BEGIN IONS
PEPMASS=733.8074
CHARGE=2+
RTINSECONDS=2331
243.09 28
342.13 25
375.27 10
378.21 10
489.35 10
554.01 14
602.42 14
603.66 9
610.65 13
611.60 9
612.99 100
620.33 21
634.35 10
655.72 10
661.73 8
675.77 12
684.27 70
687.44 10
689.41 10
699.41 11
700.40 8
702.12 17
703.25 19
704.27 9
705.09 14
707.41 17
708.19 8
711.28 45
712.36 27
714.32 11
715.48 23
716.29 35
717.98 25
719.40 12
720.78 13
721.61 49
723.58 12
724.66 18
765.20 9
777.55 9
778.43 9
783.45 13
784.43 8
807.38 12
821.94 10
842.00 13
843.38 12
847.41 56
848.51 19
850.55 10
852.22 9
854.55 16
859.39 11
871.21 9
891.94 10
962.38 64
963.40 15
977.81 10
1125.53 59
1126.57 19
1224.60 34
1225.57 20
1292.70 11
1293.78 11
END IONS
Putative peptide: LEVYDYAC[+57.0215]M[+15.9949]MR - low, 60%; or LEVYDYAC[+57.0215]MM[+15.9949]R - low, 40%
The doubt is over which residue is modified.
Protein match: Uncharacterized protein (Tb06.26G9.1150, Q586Y7)
Neutral mass: 1465.600 Da
Identified fragments, taking the likeliest candidate:
b2	243.09
b3	342.13
b5-H2O	602.42
y9^2 or y4	612.99
b5	620.33
y5	684.27
b6	783.45
b6 isotope	784.43
y6	847.41
y6 isotope	848.51
b7	854.55
y7	962.38
y7 isotope	963.40
y8	1125.53
y8 isotope	1126.57
y9	1224.60
y9 isotope	1225.57
b10	1292.70
b10 isotope	1293.78

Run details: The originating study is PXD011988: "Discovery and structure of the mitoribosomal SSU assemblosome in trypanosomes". Biological source: Trypanosoma brucei brucei TREU927. Conditions of this sample: strain: TREU927; material: affinity-purified mitoribosomal small subunit assembly intermediate. The proteins had been digested by trypsin. Source instrument: LTQ Orbitrap Elite. Fragments were measured at unit resolution, so match them within 0.5 m/z.